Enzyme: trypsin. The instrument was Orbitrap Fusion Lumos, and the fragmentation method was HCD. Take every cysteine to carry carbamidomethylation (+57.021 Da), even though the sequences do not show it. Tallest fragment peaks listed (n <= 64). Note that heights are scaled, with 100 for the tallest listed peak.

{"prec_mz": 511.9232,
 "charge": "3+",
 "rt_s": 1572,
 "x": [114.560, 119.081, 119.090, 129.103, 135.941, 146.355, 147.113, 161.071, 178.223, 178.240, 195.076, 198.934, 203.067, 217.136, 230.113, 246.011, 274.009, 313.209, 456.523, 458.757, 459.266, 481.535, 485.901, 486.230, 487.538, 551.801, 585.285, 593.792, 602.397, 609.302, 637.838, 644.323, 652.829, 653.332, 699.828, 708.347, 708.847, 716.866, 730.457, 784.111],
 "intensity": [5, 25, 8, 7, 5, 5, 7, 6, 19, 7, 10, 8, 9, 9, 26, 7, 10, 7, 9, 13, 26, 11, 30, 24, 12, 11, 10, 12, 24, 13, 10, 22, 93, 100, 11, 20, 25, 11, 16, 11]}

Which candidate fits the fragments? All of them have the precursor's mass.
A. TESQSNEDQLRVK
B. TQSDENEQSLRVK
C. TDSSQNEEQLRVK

Answer: B, TQSDENEQSLRVK.

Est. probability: 0.99
Peak identities: 653.332 y11++ M+1 | 652.829 y11++ | 230.113 b2 | 708.847 y12-NH3++ M+1 | 602.397 y5 | 644.323 y11-NH3++ | 708.347 y12-NH3++ | 730.457 y6 | 609.302 y10++ | 551.801 y9++ | 716.866 y12++ | 129.103 y1-H2O | 147.113 y1